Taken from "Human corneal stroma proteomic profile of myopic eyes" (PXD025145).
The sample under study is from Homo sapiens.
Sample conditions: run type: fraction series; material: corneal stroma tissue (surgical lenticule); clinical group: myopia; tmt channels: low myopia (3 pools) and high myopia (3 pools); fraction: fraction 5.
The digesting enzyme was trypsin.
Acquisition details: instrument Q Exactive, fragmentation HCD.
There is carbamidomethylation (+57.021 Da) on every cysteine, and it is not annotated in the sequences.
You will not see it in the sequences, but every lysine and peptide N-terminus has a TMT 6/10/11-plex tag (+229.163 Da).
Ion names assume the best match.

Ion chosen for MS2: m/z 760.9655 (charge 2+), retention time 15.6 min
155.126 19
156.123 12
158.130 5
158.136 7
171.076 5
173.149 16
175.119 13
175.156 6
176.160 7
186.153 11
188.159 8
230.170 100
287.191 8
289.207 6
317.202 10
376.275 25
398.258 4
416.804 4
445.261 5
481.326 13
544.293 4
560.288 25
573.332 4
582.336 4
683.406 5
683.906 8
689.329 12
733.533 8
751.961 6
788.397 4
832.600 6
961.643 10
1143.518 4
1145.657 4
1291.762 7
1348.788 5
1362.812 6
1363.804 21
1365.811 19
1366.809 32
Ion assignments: y1 at 376.275, y2 at 733.533, y3 at 832.600, y4 at 961.643, y4^2+ at 481.326, b1 at 317.202, b2 at 445.261, b3 at 560.288, b4 at 689.329, b5 at 788.397, b6 at 1145.657, b6^2+ at 573.332, a1 at 289.207, prec-H2O^2+ at 751.961, whole tag at 230.170
Putative IDs:
* SQDEVKK (99%)
Chemical formula: C58[13C]12H120N13[15N]3O20
Calculated mass: 1519.9178 Da
Protein: Collagen alpha-1(XII) chain (COL12A1, Q99715)
Protein's organism: Homo sapiens
Neutral mass: 1519.916 Da
Residues the ladder does not order: none